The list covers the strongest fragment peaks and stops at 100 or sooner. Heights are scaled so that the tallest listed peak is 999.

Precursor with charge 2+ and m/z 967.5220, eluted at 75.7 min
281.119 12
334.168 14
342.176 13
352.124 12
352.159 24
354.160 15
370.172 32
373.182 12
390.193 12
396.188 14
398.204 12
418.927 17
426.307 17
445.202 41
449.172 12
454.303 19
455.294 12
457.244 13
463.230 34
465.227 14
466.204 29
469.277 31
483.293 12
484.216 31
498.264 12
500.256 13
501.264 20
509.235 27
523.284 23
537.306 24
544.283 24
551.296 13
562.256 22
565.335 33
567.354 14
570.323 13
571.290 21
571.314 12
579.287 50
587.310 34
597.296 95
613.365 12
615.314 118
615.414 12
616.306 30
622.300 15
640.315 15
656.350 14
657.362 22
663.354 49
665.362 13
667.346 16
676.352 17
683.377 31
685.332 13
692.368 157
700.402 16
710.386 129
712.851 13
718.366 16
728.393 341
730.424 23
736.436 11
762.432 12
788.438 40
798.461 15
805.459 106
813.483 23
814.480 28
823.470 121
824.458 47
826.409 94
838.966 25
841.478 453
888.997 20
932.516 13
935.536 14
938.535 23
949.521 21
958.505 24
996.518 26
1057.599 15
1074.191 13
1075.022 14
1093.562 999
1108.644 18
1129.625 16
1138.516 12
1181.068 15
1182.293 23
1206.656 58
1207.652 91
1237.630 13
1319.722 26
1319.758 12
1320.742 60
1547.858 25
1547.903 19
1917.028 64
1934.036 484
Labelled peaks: 463.230 -> y4, 663.354 -> y6 +SL, 826.409 -> y7 +Y, 996.518 -> y9 +GI, 1093.562 -> y10 +P, 1206.656 -> y11 +I, 1319.722 -> y12 +I, 445.202 -> b5, 615.314 -> b7 +GL, 728.393 -> b8 +I, 841.478 -> b9 +I, 938.535 -> b10 +P, 1108.644 -> b12 +GI, 370.172 -> b4-H2O, 484.216 -> b6-H2O, 597.296 -> b7-H2O, 710.386 -> b8-H2O, 823.470 -> b9-H2O, 824.458 -> b9-NH3, 700.402 -> a8, 813.483 -> a9, 958.505 -> parent-H2O++, 1934.036 -> parent
Ranked matches:
  ASTQGGLIIPGIYSLSNSR, fairly confident
Chemical formula: C84H140N24O28
Monoisotopic mass: 1933.0269 Da
Cleavages seen: 8 of 18
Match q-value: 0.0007
Measured neutral mass: 1933.029 Da
Termini: one end was not made by the enzyme
Stretches of unproven order: A1-G5, G6-L7, G11-I12, S14-L15, S16-R19

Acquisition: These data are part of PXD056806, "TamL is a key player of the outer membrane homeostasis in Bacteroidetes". organism=Flavobacterium johnsoniae. The sample: medium: CYE medium. Protein cleavage by trypsin. Instrument for these spectra: timsTOF Pro.